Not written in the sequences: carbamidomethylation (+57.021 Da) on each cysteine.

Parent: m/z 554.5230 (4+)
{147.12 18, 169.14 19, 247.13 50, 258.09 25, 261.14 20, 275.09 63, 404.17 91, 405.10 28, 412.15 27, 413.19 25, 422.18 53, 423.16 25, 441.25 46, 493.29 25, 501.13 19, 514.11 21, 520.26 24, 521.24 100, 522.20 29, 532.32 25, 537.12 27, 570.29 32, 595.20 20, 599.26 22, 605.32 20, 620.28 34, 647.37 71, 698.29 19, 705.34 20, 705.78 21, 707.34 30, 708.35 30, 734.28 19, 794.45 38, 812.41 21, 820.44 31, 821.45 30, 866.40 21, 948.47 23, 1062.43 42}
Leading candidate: HHFVVEGAEFNQLHEFFK
Conf.: almost certain
PTMs: none
Molecular formula: C105H143N27O27
Calculated mass: 2214.0647 Da
Precursor mass error: -0.8 ppm
Bonds covered: 14 of 17
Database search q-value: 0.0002
Species: Trichodesmium erythraeum
Order taken from the database: A8-E9
Annotation: 147.12 (y1); 247.13 (a2); 258.09 (b2-NH3); 261.14 (b4^2); 275.09 (b2); 422.18 (b3); 441.25 (y3); 493.29 (a4); 521.24 (b4); 522.20 (b4 isotope); 570.29 (y4); 605.32 (y9^2); 620.28 (b5); 698.29 (b12^2); 705.78 (y11^2); 707.34 (y5); 734.28 (y12^2); 820.44 (y6); 948.47 (y7); 1062.43 (y8)

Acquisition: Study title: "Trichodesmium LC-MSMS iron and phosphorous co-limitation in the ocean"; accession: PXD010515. Organism: Trichodesmium erythraeum IMS101. Sample details: strain: IMS101. The protein sample was treated with trypsin for digestion. Which instrument? Orbitrap Fusion. MS2 resolution: low (0.5 m/z tolerance).